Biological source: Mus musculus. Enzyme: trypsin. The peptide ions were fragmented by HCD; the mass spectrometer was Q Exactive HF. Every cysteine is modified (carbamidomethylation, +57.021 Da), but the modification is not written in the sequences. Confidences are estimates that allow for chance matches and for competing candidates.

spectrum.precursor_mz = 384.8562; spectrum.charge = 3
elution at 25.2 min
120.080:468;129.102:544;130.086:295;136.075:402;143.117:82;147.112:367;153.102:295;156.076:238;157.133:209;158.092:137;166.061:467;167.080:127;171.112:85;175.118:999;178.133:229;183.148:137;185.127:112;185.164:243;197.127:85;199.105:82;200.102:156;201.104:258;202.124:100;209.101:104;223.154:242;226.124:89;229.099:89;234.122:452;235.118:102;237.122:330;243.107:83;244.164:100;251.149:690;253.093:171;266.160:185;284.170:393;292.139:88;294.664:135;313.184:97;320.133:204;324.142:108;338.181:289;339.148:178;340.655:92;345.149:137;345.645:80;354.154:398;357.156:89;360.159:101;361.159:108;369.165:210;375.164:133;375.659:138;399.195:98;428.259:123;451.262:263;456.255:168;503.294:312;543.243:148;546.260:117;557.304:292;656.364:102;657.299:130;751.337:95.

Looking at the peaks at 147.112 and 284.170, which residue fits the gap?
The two peaks differ by 137.058; this matches histidine (H), residue mass 137.059.

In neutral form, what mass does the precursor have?
From (m/z − 1.00728) × 3 we get 1151.547 Da.

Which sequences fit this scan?
* LHPMQFDHK 99%

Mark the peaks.
b2 (251.15) | y1-H2O (129.10) | imm(F) (120.08) | y2 (284.17) | y1 (147.11) | y1-NH3 (130.09) | a2 (223.15) | y2-H2O (266.16) | y3++ (200.10) | y5-NH3 (657.30) | y4 (546.26) | y3 (399.20) | int. PMQ (357.16)